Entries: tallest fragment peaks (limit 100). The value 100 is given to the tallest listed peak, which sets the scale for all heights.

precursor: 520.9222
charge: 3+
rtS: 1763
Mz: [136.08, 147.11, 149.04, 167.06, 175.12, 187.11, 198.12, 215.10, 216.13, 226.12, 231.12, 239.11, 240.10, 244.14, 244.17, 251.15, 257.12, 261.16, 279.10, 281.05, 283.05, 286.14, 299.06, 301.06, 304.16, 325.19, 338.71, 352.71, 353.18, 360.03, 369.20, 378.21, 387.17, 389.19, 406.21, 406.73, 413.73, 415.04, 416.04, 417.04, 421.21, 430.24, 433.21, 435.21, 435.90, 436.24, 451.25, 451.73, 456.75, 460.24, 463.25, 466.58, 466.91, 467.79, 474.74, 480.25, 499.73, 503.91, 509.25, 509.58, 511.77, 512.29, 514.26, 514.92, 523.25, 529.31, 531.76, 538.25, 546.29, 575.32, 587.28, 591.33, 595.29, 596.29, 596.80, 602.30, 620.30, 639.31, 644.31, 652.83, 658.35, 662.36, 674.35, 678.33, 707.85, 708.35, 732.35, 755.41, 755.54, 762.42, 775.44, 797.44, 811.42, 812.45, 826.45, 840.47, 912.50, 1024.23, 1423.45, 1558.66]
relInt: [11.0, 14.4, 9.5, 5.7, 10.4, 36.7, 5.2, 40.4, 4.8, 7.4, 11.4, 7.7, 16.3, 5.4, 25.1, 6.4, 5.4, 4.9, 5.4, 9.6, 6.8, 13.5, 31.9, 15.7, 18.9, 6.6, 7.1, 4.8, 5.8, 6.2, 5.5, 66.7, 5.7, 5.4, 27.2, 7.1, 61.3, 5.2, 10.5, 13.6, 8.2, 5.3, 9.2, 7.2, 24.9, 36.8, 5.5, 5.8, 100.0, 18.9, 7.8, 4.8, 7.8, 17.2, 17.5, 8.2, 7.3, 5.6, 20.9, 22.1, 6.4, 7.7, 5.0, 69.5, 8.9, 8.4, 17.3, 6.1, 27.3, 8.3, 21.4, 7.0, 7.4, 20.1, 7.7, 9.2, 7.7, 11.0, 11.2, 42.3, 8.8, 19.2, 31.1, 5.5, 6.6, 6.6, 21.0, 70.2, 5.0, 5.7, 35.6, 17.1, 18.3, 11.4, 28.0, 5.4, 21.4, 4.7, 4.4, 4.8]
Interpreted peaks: y1 +R = 175.12, y2 +E = 304.16, y3 +E = 433.21, y4 +L = 546.29, y5 +Q = 674.35, y6 +H = 811.42, y6^2+ = 406.21, y7^2+ +H = 474.74, y8^2+ +N = 531.76, y9^2+ +E = 596.29, y10^2+ +I = 652.83, b2 +QQ = 257.12, y8-17^2+ = 523.25, y9-18^2+ = 587.28, y10-17^2+ = 644.31, y11-18^2+ = 707.85, y11-17^2+ = 708.35, b2-18 = 239.11, b2-17 = 240.10, b3-17 = 353.18, b5-18 = 595.29, b6-18 = 732.35, b7-18^2+ = 435.21, b8-17^2+ = 499.73, b10-18^2+ = 620.30, precursor-18^3+ = 514.92
Ranked matches: {"QQIENHHQLEER": "99%"}
Molecular formula: C64H101N23O23
Bonds covered: 10 of 11
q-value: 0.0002
Observed mass: 1559.745 Da
Probable co-eluting peptide: KHLSPYAPK, 2+, precursor 520.80. Ions: y1 = 147.11, y2 = 244.17, y5 = 575.32, y6 = 662.36, y7 = 775.44, b7 = 797.44, y8 = 912.50

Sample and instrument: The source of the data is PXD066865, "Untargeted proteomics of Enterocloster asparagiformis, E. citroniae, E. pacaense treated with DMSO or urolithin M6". Experimental condition: material: cell lysate; treatment: vehicle (DMSO); time: 4 h. Protease used: trypsin. The instrument in this experiment was Orbitrap Fusion.